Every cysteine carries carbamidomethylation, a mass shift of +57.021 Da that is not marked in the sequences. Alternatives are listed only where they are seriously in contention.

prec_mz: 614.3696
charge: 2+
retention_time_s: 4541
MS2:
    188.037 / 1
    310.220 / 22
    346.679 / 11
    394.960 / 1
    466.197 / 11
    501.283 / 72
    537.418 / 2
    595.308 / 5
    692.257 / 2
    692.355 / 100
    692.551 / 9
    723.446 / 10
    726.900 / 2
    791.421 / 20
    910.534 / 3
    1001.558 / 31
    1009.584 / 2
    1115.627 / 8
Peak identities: y5++ (346.68) | y8++ (501.28) | y5 (692.36) | y6 (791.42) | y8 (1001.56)
Match: LLPLVPLFCR
Chance of being right: 90%
Lower-ranked matches: none found
Modified residues: only the fixed ones | Chemical formula: C59H98N14O12S | Calculated monoisotopic mass: 1226.7209 Da | Error: +3.0 ppm | Protein: Peptidase M16C associated domain-containing protein (CHLRE_01g020918v5, A0A2K3E651) | Taxon: Chlamydomonas reinhardtii | Neutral mass: 1226.725 Da

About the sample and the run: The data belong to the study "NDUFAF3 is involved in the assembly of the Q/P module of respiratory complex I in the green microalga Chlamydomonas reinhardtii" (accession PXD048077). Source species: Chlamydomonas reinhardtii. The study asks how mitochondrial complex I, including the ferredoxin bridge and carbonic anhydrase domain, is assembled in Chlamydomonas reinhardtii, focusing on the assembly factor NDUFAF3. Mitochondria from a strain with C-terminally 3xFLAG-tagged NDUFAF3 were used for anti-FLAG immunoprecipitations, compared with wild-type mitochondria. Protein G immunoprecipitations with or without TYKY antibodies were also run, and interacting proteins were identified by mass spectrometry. Proteins were proteolysed with trypsin. Data acquired on Q Exactive.